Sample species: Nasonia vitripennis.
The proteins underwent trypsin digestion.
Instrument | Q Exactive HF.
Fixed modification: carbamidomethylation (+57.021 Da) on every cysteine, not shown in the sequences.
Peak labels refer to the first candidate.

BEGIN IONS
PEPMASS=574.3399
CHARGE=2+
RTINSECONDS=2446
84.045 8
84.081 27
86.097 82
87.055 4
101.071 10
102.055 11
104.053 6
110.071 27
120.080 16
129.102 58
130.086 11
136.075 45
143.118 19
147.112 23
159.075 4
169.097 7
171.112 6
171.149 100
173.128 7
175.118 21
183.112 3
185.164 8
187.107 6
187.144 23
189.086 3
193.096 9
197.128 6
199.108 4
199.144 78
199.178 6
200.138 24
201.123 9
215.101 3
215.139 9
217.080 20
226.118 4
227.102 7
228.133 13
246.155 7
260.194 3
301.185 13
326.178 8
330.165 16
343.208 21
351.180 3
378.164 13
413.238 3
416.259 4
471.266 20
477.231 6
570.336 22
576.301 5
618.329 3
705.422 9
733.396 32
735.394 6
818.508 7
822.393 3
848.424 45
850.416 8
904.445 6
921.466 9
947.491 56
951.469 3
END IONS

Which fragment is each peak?
y1 +K = 147.11, y3 +PG = 301.19, y6 +LYK = 705.42, y7 +L = 818.51, b2 +SE = 217.08, b3 +L = 330.17, y1-H2O = 129.10, y1-NH3 = 130.09, y2-NH3 = 187.11, a2 = 189.09, imm(E-H2O) = 84.05, imm(K-NH3) = 84.08, imm(L/I) = 86.10, imm(E) = 102.06, imm(Y) = 136.08

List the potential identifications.
SELLLYKPGK, probability 99%
Likely co-fragmented peptide: VVVDYVQPAR, 2+, precursor 573.32. Ions: y1 = 175.12, b2 = 199.14, y2 = 246.16, y3 = 343.21, b4 = 413.24, y4 = 471.27, y5 = 570.34, b5 = 576.30, y6 = 733.40, y7 = 848.42, y8 = 947.49